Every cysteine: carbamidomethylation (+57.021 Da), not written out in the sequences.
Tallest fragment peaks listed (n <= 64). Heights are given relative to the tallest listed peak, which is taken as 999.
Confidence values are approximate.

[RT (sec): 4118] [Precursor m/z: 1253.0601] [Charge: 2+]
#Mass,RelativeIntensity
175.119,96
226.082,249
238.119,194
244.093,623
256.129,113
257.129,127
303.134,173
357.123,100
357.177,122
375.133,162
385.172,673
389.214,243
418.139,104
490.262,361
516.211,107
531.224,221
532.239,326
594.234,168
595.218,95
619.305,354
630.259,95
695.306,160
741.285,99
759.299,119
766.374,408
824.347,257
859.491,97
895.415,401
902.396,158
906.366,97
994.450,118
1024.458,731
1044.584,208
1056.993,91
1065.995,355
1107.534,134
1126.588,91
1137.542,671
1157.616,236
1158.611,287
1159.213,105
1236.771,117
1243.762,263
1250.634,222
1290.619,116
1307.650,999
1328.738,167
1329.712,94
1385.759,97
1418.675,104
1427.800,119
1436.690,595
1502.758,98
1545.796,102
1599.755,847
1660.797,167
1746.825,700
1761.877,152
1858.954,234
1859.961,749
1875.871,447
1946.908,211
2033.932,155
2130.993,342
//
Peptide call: ENMPSAEFYEGLIEEFETNQK [99%]
Elemental formula: C110H161N25O40S | Mass error: +0.1 ppm | Backbone bonds with an ion: 17 of 20 | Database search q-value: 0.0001 | Source protein: Slr1618 protein (slr1618, P72896) | Residues: 81-101 | Neutral mass: 2504.106 Da
Matched peaks: {"b2-H2O": 226.082, "int PSA-H2O": 238.119, "b2": 244.093, "int PSA": 256.129, "b3-H2O": 357.123, "b3": 375.133, "int PSAE": 385.172, "y3": 389.214, "y4": 490.262, "int PSAEF": 532.239, "y5": 619.305, "b6": 630.259, "int PSAEFY": 695.306, "b7-H2O": 741.285, "b7": 759.299, "y6": 766.374, "y7": 895.415, "b8": 906.366, "y8": 1024.458, "y18-H2O²⁺": 1056.993, "y18²⁺": 1065.995, "y9": 1137.542, "y10": 1250.634, "y11-NH3": 1290.619, "y11": 1307.650, "y12-H2O": 1418.675, "y12": 1436.690, "y13": 1599.755, "y14": 1746.825, "y15": 1875.871, "y16": 1946.908, "y17": 2033.932, "y18": 2130.993}
Likely co-fragmented peptide: GECALIPFLTAGDPDLATTAEALR (2+, m/z 1251.63): y1 175.119, b4 418.139, b5 531.224, y11 1157.616, y18 1858.954

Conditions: The sample originates from Synechocystis sp. PCC 6803 substr. GT-I. The protease here was trypsin. Fragmentation by HCD; spectra measured on Q Exactive HF.